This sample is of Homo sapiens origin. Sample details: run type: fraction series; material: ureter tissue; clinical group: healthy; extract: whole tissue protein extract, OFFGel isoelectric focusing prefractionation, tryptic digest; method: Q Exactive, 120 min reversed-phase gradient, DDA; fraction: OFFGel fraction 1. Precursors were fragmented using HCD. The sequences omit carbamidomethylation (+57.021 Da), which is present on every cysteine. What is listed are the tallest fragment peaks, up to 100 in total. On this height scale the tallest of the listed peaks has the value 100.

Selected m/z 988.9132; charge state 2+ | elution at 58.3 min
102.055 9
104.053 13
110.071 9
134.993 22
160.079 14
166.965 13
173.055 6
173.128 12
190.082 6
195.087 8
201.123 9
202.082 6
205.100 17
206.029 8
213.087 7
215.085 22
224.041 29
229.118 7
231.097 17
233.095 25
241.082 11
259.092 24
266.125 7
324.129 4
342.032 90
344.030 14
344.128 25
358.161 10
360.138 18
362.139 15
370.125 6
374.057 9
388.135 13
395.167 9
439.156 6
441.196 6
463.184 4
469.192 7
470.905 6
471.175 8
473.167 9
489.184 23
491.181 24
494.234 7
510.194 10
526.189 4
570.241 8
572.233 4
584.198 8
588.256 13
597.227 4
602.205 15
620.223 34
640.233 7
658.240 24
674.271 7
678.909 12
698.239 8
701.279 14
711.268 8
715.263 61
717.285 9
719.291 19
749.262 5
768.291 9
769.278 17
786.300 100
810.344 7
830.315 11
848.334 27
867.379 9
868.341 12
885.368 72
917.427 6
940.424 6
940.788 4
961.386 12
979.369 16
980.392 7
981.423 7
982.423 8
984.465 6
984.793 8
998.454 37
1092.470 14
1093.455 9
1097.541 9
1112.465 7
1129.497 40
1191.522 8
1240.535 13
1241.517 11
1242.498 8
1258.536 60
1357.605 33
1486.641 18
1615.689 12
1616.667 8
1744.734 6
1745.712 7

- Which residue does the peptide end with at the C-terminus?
  G (glycine).

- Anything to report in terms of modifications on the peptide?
  None.

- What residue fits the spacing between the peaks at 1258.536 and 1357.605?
  With a residue mass of 99.068, valine (V) matches the gap of 99.069.

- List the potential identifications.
  MTEEEVEMLVAGHEDSNG, high

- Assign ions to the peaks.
  Imm-E	102.055
Imm-M	104.053
Imm-H	110.071
y2-NH3	173.055
y2	190.082
int. GH	195.087
int. EV-CO	201.123
int. SN	202.082
a2	205.100
int. TE-H2O	213.087
b2-H2O	215.085
int. EV	229.118
int. TE	231.097
b2	233.095
int. EE-H2O	241.082
int. EE	259.092
int. AGH	266.125
int. GHE	324.129
b3-H2O	344.128
int. EEV	358.161
int. TEE	360.138
b3	362.139
int. EEE-H2O	370.125
int. EEE	388.135
int. AGHE	395.167
int. GHED	439.156
a4	463.184
b4-H2O	473.167
int. TEEE	489.184
b4	491.181
b5	620.223
y6-H2O	640.233
y6	658.240
y7-NH3	698.239
b6-H2O	701.279
y7	715.263
b6	719.291
y8-H2O	768.291
y8-NH3	769.278
y8	786.300
b7-H2O	830.315
b7	848.334
y9-NH3	868.341
y9	885.368
b8	979.369
parent-NH3^2+	980.392
y10-NH3	981.423
y10-NH3 iso1	982.423
y10	998.454
y11-NH3	1112.465
y11	1129.497
b10	1191.522
y12-H2O	1240.535
y12-NH3	1241.517
y12	1258.536
y13	1357.605
y14	1486.641
y15	1615.689
y16	1744.734

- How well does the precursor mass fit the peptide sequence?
  The mass error is -1.0 ppm, as the calculated m/z is 988.9142.

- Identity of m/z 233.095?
  Peak at m/z 233.095, assigned b2: the first 2 residues (MT), charge 1+.

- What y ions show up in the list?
  y2, y6, y7, y8, y9, y10, y11, y12, y13, y14, y15 and y16.